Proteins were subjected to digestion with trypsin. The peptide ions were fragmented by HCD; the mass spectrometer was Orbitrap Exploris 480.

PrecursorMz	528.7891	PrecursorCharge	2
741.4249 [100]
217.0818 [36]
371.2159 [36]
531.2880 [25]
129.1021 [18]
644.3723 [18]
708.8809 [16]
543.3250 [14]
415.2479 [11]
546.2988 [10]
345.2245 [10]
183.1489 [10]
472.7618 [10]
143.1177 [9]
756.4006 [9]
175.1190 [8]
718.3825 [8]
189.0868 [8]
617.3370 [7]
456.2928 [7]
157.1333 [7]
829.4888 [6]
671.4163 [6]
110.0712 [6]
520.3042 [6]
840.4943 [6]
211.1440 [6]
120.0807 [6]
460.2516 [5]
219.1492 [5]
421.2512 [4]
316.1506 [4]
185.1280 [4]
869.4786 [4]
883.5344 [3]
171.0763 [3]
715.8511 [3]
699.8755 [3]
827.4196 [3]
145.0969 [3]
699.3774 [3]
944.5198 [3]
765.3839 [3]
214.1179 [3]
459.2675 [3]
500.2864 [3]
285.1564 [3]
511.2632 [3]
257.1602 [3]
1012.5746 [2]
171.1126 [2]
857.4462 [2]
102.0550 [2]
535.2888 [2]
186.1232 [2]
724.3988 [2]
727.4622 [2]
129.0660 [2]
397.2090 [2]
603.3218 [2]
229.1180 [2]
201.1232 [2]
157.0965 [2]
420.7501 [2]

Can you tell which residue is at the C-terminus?
R, that is, arginine.

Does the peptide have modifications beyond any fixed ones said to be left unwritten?
No, none to report.

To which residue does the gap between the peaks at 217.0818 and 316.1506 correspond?
Here the gap is 99.0688, a match for valine (V) with its residue mass of 99.0684.

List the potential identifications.
1. TDVPLADVAR	99%

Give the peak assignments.
internal VA-CO 143.1177, internal LA-CO 157.1333, internal VA 171.1126, y1 175.1190, internal PL-CO 183.1489, internal LA 185.1280, a2 189.0868, internal PL 211.1440, b2 217.0818, b3 316.1506, y3 345.2245, y7++ 371.2159, internal PLAD 397.2090, y8++ 420.7501, y4 460.2516, y5 531.2880, y6 644.3723, y7-NH3 724.3988, y7 741.4249, y8 840.4943

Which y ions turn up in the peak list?
y1, y3, y4, y5, y6, y7 and y8.

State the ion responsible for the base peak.
The peak at m/z 741.4249 belongs to y7, i.e. the last 7 residues (PLADVAR), charge 1+.

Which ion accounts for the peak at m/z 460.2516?
At m/z 460.2516: y4, corresponding to the last 4 residues (DVAR), charge 1+.